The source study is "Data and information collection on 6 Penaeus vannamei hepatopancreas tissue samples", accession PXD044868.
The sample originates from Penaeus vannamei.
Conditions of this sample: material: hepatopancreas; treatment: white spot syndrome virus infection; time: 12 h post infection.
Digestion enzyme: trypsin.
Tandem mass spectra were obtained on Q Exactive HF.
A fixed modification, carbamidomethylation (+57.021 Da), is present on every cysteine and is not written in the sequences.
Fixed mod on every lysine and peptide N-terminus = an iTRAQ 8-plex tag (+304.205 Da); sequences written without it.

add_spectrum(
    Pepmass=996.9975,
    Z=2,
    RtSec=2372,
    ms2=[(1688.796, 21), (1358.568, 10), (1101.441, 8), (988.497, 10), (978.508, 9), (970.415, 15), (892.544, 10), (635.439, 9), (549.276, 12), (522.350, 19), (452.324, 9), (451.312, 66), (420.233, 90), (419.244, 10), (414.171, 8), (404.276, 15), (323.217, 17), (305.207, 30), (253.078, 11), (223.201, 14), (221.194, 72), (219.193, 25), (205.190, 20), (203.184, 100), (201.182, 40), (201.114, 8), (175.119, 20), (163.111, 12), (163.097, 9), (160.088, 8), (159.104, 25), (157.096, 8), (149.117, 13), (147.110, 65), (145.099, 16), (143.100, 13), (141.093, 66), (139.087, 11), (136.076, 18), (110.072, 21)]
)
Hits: {"N(+0.98)ECFNMGAELAK": "99%"}
Modifications: deamidation on N1; Elemental formula: C71[13C]14H137N21[15N]2O27S2; Theoretical neutral mass: 1991.9906 Da; Explained intensity: 29%; Measured neutral mass: 1991.980 Da; Order taken from the database: C3-N5, G7-E9
Peak labels:
cleaved tag: 305.207
b1: 420.233
y1: 451.312
y2: 522.350
b2: 549.276
y3: 635.439
y6: 892.544
b5: 970.415
precursor-NH3++: 988.497
b6: 1101.441
b9: 1358.568